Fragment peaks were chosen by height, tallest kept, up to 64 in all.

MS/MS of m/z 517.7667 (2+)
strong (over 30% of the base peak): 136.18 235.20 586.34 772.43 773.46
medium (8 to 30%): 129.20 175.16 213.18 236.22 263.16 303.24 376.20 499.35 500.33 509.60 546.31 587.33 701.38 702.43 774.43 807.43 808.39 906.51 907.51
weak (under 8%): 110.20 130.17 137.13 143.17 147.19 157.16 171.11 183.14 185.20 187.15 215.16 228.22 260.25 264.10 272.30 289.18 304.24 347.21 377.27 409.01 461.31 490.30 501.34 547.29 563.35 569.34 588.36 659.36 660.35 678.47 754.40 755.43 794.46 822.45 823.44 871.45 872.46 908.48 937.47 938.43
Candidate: YVADSPINR
Confidence: 0.99
Formula: C45H71N13O15
Precursor error: -0.4 ppm
Explained intensity: 45%
Protein match: Nebulin (NEB, P20929)
Residues: 7085-7093
Protein's organism: Homo sapiens
Precursor neutral mass: 1033.519 Da
Interpreted peaks:
- 175.16: y1+
- 289.18: y2+
- 499.35: y4+
- 586.34: y5+
- 701.38: y6+
- 772.43: y7+
- 871.45: y8+
- 263.16: b2+
- 157.16: y1-H2O+
- 569.34: y5-NH3+
- 754.40: y7-H2O+
- 755.43: y7-NH3+
- 235.20: a2+
- 509.60: prec-NH3++
- 587.33: y5+ isotope
- 702.43: y6+ isotope

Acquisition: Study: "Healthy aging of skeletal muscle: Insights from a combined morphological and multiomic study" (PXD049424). The sample originates from Homo sapiens. Experimental condition: material: skeletal muscle biopsy; clinical group: healthy (no neuromuscular disorder); extract: whole tissue protein lysate, tryptic digest. Digestion of the proteins employed trypsin. These are HCD spectra acquired on Orbitrap Fusion Lumos. Fragments were measured at unit resolution, so match them within 0.5 m/z.